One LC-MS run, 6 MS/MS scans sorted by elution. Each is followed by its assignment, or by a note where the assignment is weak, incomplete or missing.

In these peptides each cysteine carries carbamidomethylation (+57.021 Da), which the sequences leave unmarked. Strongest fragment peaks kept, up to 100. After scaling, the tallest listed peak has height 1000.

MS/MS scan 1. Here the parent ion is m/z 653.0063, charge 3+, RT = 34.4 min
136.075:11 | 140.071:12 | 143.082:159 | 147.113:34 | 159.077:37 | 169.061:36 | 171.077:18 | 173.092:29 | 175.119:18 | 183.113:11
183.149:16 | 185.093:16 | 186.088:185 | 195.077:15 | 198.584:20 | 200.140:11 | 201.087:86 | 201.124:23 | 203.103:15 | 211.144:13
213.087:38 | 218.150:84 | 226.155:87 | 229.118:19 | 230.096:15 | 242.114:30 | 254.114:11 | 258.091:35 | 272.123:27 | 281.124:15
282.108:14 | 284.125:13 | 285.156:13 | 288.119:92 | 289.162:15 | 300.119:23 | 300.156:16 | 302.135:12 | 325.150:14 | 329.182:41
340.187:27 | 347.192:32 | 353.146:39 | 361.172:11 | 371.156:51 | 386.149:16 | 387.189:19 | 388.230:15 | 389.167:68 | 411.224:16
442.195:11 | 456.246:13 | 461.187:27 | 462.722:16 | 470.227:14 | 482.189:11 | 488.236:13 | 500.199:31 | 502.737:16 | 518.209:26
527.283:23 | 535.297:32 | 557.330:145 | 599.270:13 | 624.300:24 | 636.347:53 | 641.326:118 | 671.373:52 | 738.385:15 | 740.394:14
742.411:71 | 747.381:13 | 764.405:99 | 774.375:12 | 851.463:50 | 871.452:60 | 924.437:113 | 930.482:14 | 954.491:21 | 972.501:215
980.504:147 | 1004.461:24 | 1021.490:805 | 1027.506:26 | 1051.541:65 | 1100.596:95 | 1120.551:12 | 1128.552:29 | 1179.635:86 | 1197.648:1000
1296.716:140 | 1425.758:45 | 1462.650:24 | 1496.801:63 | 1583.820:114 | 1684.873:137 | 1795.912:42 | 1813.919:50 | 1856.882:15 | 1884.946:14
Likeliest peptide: not identified
Several fragments fit a peptide of similar m/z: AAETSAEVPKTEANPLEAK (3+), giving b2+ 143.082, y1+ 147.113, y2+ 218.150, b3+ 272.123, y3+ 347.192, y5+ 557.330, y6+ 671.373, y7+ 742.411, y8+ 871.452, y9+ 972.501, y10+ 1100.596, y11+ 1197.648, y12+ 1296.716, y13+ 1425.758, y14+ 1496.801, y15+ 1583.820, y16+ 1684.873, y17+ 1813.919, y18+ 1884.946

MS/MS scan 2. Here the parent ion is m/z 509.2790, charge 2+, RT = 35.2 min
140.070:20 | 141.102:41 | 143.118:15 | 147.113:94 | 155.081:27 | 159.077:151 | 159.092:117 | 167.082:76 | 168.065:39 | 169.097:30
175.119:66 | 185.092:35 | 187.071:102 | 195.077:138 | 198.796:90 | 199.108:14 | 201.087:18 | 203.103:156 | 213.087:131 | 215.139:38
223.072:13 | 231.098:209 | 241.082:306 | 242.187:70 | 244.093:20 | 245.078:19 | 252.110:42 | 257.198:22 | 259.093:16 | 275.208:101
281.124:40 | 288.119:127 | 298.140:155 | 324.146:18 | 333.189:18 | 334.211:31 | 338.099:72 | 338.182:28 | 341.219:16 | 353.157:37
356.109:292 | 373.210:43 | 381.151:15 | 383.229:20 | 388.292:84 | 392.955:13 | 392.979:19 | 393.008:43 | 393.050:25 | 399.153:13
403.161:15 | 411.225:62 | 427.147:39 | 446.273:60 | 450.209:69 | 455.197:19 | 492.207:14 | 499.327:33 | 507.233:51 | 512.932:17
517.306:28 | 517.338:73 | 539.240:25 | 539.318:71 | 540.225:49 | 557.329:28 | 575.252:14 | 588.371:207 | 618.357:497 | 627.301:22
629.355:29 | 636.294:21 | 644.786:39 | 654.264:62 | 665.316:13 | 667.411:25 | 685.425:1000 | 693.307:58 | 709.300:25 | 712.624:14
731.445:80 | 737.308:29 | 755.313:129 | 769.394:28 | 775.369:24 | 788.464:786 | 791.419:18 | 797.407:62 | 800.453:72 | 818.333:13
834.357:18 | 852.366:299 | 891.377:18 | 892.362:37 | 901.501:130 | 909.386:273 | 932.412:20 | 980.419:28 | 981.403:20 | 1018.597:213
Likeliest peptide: unidentified
Several fragments fit a peptide of similar m/z: EEDAGPTNHWTDPAELKK (4+), giving y1+ 147.113, b2+ 259.093, y2+ 275.208, y3+ 388.292, y4+ 517.338, y5+ 588.371, y6+ 685.425, y7+ 800.453, y8+ 901.501

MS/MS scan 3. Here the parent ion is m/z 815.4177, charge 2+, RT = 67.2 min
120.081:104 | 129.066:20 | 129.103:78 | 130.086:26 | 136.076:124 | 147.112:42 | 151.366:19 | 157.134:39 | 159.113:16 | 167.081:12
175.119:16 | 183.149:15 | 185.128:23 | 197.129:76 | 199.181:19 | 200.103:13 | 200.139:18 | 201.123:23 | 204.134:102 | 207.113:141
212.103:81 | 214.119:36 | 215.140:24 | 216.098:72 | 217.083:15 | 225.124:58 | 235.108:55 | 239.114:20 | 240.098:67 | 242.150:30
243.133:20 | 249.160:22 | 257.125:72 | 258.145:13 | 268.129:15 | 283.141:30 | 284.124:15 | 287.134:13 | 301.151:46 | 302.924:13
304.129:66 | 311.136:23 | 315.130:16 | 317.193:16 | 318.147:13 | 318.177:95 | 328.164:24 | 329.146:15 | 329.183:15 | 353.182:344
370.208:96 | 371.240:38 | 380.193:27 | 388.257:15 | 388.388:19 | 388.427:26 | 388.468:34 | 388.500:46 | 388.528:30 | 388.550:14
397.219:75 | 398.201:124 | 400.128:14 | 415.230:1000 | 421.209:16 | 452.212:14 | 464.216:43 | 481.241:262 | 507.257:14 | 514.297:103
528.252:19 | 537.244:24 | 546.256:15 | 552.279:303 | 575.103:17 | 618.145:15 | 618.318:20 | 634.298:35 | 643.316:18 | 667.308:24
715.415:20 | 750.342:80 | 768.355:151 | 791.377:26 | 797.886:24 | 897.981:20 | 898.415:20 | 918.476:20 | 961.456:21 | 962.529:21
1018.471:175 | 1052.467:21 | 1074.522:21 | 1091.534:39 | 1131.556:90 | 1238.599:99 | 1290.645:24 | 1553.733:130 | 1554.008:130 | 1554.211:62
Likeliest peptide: no peptide assigned

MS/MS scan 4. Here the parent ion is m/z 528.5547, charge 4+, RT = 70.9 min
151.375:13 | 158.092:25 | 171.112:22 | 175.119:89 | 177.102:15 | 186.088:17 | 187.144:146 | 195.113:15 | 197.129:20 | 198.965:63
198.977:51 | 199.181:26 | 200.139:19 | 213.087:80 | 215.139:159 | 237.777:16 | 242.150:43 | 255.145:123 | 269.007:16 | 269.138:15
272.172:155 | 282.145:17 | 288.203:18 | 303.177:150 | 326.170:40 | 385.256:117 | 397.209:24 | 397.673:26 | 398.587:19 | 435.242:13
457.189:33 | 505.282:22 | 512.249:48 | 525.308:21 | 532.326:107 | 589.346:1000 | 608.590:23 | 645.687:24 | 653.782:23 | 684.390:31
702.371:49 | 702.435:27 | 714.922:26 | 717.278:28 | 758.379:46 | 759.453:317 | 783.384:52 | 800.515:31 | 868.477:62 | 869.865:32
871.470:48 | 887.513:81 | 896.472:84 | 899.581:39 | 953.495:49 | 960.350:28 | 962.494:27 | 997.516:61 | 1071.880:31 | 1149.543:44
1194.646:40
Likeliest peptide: unknown

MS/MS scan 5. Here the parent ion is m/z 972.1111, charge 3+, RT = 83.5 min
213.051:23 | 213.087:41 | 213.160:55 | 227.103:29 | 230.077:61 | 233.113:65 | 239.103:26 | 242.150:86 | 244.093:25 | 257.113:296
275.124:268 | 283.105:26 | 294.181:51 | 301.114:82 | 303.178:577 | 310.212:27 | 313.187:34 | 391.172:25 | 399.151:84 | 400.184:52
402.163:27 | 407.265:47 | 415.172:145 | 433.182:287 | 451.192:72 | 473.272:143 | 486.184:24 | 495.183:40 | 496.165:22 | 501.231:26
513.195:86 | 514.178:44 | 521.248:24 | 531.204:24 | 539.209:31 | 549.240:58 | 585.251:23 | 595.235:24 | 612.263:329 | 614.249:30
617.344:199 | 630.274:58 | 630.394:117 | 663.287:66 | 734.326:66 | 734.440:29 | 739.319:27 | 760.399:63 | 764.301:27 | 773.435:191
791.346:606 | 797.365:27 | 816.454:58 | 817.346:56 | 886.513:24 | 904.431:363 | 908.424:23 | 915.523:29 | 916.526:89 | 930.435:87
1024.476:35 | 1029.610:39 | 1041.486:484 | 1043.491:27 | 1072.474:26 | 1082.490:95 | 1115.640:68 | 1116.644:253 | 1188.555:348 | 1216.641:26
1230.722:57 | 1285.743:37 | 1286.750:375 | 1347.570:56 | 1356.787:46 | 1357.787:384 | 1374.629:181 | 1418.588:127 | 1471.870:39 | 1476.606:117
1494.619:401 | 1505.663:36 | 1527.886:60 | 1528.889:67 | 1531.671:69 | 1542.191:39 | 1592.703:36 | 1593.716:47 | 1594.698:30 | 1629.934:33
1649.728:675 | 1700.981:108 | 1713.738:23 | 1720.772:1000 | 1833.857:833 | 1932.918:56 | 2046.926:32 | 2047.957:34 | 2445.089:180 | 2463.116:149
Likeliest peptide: unidentified
Several fragments fit a peptide of similar m/z: IQATGIAGLSIVADSLAAIR (2+), giving b2+ 242.150, b3+ 313.187, y6+ 630.394, y8+ 816.454, y9+ 915.523, y11+ 1115.640, y13+ 1285.743, y14+ 1356.787

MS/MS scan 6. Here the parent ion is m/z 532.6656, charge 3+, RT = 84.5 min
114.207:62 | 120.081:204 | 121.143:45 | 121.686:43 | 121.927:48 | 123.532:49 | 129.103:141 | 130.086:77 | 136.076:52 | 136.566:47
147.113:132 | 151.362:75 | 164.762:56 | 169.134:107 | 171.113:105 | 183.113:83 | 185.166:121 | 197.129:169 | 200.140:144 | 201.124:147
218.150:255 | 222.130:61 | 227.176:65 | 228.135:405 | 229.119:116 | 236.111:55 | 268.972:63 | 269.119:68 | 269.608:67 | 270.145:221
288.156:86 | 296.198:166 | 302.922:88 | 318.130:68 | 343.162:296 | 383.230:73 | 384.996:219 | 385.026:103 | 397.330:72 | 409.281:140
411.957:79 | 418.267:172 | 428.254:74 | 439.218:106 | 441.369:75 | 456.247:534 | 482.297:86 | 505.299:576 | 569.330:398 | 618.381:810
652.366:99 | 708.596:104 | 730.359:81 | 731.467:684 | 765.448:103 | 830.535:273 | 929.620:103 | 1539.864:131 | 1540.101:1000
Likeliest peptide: unknown
Several fragments fit a peptide of similar m/z: LNIDIPVVILSSIAK (3+), giving y1+ 147.113, y2+ 218.150, b2+ 228.135, y4+ 418.267, b4+ 456.247, y5+ 505.299, b5+ 569.330, y6+ 618.381, y7+ 731.467, b7+ 765.448, y8+ 830.535

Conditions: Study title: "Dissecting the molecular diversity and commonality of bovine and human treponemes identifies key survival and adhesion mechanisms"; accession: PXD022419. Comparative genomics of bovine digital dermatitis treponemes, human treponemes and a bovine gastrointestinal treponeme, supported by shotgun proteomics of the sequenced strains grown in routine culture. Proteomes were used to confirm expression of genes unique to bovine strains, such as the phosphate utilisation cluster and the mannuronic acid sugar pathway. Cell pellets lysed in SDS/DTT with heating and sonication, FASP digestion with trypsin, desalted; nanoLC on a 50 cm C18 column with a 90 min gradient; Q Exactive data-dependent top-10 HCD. Experimental condition: organism: Treponema phagedenis; material: cell pellet. Proteins were digested with trypsin. Spectra were acquired on Q Exactive.